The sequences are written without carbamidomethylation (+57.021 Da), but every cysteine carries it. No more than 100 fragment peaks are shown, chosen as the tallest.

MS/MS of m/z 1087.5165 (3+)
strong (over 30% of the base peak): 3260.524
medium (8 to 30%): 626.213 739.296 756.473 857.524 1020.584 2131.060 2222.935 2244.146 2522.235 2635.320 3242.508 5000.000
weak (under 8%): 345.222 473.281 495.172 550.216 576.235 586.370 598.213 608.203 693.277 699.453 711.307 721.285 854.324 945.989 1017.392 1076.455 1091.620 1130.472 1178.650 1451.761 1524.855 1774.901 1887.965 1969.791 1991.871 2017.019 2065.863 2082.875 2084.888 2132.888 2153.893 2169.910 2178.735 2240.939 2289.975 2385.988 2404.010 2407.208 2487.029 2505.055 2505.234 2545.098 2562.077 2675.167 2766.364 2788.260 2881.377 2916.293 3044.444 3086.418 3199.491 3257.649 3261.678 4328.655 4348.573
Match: TDYDMIDYLNELHEGCLSAYTGIIQGLR (confidence 99%)
Elemental formula: C142H218N36O48S2
Calculated mass: 3259.5166 Da
Share of listed intensity explained: 85%
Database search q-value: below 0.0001
Neutral mass: 3259.528 Da
Order taken from the database: T1-D2, H13-G15, G26-L27
Peak annotations: 345.222 = y3 | 473.281 = y4 | 495.172 = b4 | 586.370 = y5 | 598.213 = a5 | 608.203 = b5-H2O | 626.213 = b5 | 699.453 = y6 | 711.307 = a6 | 721.285 = b6-H2O | 739.296 = b6 | 756.473 = y7 | 854.324 = b7 | 857.524 = y8 | 1017.392 = b8 | 1020.584 = y9 | 1076.455 = b18-H2O^2 | 1091.620 = y10 | 1130.472 = b9 | 1178.650 = y11 | 1451.761 = y13 | 1774.901 = y16 | 1887.965 = y17 | 1969.791 = b16 | 2017.019 = y18 | 2065.863 = b17-NH3 | 2082.875 = b17 | 2131.060 = y19 | 2169.910 = b18 | 2222.935 = b19-H2O | 2240.939 = b19 | 2244.146 = y20 | 2385.988 = b20-H2O | 2404.010 = b20 | 2407.208 = y21 | 2487.029 = b21-H2O | 2505.055 = b21 | 2522.235 = y22 | 2562.077 = b22 | 2635.320 = y23 | 2675.167 = b23 | 2766.364 = y24 | 2788.260 = b24 | 2881.377 = y25 | 2916.293 = b25 | 3044.444 = y26 | 3086.418 = b27 | 3260.524 = prec

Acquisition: Material from Adineta vaga was analysed. Recorded for this sample: material: whole animal soluble protein extract. Digestion: trypsin. These spectra were measured on timsTOF Pro.